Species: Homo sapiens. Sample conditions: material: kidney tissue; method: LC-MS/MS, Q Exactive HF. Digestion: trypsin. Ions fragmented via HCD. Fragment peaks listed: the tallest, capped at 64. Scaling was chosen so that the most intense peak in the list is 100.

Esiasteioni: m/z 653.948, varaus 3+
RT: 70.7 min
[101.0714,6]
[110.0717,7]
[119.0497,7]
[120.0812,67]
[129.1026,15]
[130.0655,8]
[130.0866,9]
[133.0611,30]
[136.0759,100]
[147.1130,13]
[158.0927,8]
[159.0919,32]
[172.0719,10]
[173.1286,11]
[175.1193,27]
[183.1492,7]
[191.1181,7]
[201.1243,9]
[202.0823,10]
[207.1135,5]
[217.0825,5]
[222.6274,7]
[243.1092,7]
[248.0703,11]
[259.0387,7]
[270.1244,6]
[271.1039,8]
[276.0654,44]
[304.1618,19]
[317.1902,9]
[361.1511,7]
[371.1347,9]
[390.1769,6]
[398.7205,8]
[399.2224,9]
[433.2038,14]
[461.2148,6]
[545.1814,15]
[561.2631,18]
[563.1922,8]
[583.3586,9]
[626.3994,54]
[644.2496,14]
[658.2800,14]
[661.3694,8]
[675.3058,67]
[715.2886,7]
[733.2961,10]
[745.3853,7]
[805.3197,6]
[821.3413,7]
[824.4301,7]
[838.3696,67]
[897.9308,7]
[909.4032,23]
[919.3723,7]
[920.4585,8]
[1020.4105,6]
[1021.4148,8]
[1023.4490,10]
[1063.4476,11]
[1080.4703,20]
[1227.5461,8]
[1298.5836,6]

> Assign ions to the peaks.
y1 = 175.1193, y2 = 304.1618, y3 = 433.2038, y4 = 561.2631, y5 = 675.3058, y6 = 838.3696, y7 = 909.4032, y8 = 1023.4490, y9 = 1080.4703, y10 = 1227.5461, y11 = 1298.5836, b2 = 276.0654, b4 = 563.1922, b6 = 733.2961, y1-17 = 158.0927, y5-17 = 658.2800, y6-17 = 821.3413, y9-17 = 1063.4476, b4-18 = 545.1814, b5-18 = 644.2496, b6-18 = 715.2886, b8-18 = 919.3723, a2 = 248.0703, internal GN = 172.0719, internal TV-28 = 173.1286, internal TV = 201.1243, internal NQ = 243.1092, internal AFGN = 390.1769, Q immonium = 101.0714, F immonium = 120.0812, Y immonium = 136.0759, W immonium = 159.0919

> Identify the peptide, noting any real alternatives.
DC(cam)WTVAFGNAYNQEER (very strong)

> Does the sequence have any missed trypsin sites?
There are none.

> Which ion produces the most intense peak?
m/z 136.0759 is identified as Y immonium, representing the immonium ion of tyrosine.